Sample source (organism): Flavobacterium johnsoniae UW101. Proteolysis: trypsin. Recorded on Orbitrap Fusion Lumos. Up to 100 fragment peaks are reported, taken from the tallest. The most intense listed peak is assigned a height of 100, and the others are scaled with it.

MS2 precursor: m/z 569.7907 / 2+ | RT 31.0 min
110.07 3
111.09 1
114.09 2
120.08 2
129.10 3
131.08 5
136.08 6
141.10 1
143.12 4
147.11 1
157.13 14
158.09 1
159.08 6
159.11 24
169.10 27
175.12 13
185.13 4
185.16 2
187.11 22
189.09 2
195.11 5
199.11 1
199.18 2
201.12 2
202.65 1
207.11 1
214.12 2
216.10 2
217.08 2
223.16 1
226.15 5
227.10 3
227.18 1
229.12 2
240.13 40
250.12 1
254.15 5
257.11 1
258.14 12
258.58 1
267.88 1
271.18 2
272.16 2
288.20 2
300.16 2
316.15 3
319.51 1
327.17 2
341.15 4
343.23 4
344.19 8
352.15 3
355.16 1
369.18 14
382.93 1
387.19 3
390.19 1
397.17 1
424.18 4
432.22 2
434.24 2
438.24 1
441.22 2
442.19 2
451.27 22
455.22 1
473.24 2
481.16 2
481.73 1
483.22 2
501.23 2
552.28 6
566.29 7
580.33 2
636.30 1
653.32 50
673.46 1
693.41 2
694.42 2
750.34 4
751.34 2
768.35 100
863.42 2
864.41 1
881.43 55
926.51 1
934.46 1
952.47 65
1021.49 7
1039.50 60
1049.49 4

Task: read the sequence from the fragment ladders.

Precursor (2+) at m/z 569.7907: neutral mass 1137.567 Da.

y series, read from the C-terminus, beginning at water plus a proton (19.018):
y1 175.12: +156.10 = R
y2 288.20: +113.08 = L/I
y3 451.27: +163.07 = Y
y4 566.29: +115.02 = D
y5 653.32: +87.03 = S
y6 768.35: +115.03 = D
y7 881.43: +113.08 = L/I
y8 952.47: +71.04 = A
y9 1039.50: +87.03 = S
Remainder from the last y ion to MH+: 99.07 = V

For the b series, read from the N-terminus and start from a proton (1.007):
b2 187.11: +186.10 = a mass that would fit S + V
b3 258.14: +71.03 = A

Record: peptide VSALDSDYLR, matched; mass 1137.567 Da, calculated. Note that the steps do not separate L from I.

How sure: high, 99%
Fragment matches: internal SA-CO (131.08); imm Y (136.08); internal AL-CO (157.13); y1-NH3 (158.09); internal SA (159.08); a2 (159.11); b2-H2O (169.10); y1 (175.12); internal AL (185.13); b2 (187.11); internal LD-CO (201.12); internal LD (229.12); b3-H2O (240.13); internal SAL-H2O (254.15); b3 (258.14); y2-NH3 (271.18); internal SAL (272.16); y2 (288.20); internal ALD (300.16); internal LDS (316.15); y5^2 (327.17); internal SALD (387.19); y7-H2O^2 (432.22); y3-NH3 (434.24); y7^2 (441.22); y3 (451.27); internal DSDY (481.16); y4 (566.29); y5-NH3 (636.30); y5 (653.32); y6-H2O (750.34); y6 (768.35); y7-H2O (863.42); y7-NH3 (864.41); y7 (881.43); y8-H2O (934.46); y8 (952.47); y9-H2O (1021.49); y9 (1039.50)